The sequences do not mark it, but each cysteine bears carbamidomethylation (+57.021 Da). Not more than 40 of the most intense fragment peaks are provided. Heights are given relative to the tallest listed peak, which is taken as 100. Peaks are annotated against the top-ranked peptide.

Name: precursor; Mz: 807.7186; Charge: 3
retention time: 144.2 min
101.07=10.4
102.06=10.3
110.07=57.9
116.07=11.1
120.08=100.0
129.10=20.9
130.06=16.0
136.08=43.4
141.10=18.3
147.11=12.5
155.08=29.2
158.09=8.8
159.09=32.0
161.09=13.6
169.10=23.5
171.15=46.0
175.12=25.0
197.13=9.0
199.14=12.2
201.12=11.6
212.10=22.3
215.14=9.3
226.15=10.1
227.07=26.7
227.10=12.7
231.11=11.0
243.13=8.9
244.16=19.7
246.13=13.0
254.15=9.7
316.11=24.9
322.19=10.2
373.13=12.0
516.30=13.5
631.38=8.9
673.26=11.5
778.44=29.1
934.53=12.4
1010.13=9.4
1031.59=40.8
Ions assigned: y1 (175.12); y5 (631.38); y6 (778.44); y8 (934.53); y9 (1031.59); y9++ (516.30); b3 (316.11); b4 (373.13); b6 (673.26); y1-NH3 (158.09); b2-H2O (227.07); a1 (102.06); int PG (155.08); int IE-CO (215.14); int IE (243.13); int PGV (254.15); Imm-F (120.08); Imm-W (159.09)
Candidate: [Acetyl]-SDAGNWCLIESDPGVFTELIR 90%
Mass error: +0.9 ppm | Share of listed intensity explained: 50% | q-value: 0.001 | Protein match: Ubiquitin carboxyl-terminal hydrolase (bma-ubh-4, A0A0K0J4C4) | Location: 2-22 | Species: Brugia malayi | Residues the ladder does not order: S1-A3, N5-W6, C7-D12, G14-V15, T17-I20

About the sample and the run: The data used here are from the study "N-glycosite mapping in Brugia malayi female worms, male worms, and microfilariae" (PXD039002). The analysed material came from Brugia malayi. Conditions of this sample: material: microfilariae; time: microfilariae; treatment: PNGase F deglycosylation in 18O water; extract: total tryptic peptides (no enrichment). Proteolytic enzyme: trypsin. Acquisition details: instrument Q Exactive, fragmentation HCD.